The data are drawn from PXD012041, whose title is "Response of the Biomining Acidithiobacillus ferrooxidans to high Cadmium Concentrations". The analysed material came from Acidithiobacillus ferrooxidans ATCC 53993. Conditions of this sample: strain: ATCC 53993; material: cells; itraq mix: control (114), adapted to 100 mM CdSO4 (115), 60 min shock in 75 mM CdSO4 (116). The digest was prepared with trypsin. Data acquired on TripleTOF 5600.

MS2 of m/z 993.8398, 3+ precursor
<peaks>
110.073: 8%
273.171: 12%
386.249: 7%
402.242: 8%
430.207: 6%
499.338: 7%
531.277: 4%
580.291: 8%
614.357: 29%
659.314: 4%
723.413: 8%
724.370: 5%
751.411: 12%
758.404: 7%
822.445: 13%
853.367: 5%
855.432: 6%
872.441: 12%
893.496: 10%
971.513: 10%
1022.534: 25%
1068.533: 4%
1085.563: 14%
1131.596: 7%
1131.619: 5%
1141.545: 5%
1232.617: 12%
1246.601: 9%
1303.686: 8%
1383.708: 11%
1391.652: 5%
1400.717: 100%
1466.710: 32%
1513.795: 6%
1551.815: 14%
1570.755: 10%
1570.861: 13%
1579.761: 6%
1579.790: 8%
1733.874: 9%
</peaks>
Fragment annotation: 110.073 is immonium H | 273.171 is b(1) | 386.249 is b(2) | 402.242 is y(3) | 430.207 is internal PAFN | 499.338 is b(3) | 531.277 is y(4) | 580.291 is b(9)++ | 614.357 is b(4) | 751.411 is b(5) | 758.404 is y(6) | 822.445 is b(6) | 855.432 is y(7)-NH3 | 872.441 is y(7) | 893.496 is b(7) | 971.513 is y(8) | 1022.534 is b(8) | 1068.533 is y(9)-NH3 | 1085.563 is y(9) | 1232.617 is y(10) | 1246.601 is b(10) | 1303.686 is y(11) | 1383.708 is y(12)-NH3 | 1391.652 is b(11)-H2O | 1400.717 is y(12) | 1466.710 is b(12) | 1513.795 is y(13) | 1570.861 is y(14) | 1579.790 is b(13) | 1733.874 is y(15)
Candidates:
  [+144.1021]-QLLDHAAEHSYGIPAFNVNNLEQVR (prob. 0.99)
Mass error: -4.9 ppm | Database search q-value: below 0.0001 | Residues whose order the peaks leave open: N20-L21, Q23-R25